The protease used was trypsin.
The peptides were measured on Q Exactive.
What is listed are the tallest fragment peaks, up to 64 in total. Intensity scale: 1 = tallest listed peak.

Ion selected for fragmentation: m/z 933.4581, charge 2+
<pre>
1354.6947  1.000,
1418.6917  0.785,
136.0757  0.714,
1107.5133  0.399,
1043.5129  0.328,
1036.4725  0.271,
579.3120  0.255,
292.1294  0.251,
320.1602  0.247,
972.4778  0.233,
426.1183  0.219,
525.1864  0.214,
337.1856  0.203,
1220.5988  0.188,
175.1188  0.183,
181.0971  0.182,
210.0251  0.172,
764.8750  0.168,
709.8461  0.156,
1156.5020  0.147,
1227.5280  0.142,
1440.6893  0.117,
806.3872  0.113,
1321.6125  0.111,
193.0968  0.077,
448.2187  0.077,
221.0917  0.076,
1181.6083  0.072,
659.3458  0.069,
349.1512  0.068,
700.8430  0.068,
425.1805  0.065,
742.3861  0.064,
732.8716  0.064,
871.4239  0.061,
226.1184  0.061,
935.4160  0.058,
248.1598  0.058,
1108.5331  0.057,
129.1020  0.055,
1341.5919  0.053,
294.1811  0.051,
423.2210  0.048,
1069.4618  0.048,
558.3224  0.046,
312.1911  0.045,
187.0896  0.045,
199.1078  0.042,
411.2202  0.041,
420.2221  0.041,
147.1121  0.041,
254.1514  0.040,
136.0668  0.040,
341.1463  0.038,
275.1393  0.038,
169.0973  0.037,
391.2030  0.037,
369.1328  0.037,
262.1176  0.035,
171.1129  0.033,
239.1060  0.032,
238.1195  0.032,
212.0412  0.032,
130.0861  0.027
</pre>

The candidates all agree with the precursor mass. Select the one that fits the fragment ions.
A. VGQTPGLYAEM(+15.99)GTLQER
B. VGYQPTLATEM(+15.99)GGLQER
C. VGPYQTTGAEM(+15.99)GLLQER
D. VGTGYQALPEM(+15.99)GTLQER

B fits best.

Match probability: 0.99
Ions assigned: 129.1020 [a2], 136.0757 [Y immonium], 171.1129 [internal GL], 175.1188 [y1], 181.0971 [internal PT-H2O], 193.0968 [internal GY-CO], 199.1078 [internal PT], 221.0917 [internal GY], 226.1184 [internal QP], 292.1294 [internal YQ], 294.1811 [internal PTL-H2O], 312.1911 [internal PTL], 320.1602 [b3], 349.1512 [internal GYQ], 420.2221 [a4], 448.2187 [b4], 659.3458 [y6], 700.8430 [y13-H2O++], 709.8461 [y13++], 742.3861 [b7-NH3], 764.8750 [y14-H2O++], 806.3872 [y7], 871.4239 [y8-CH4SO], 935.4160 [y8], 972.4778 [y9-CH4SO], 1036.4725 [y9], 1043.5129 [b10-NH3], 1107.5133 [y10], 1220.5988 [y11], 1321.6125 [b13], 1354.6947 [y13-CH4SO], 1418.6917 [y13]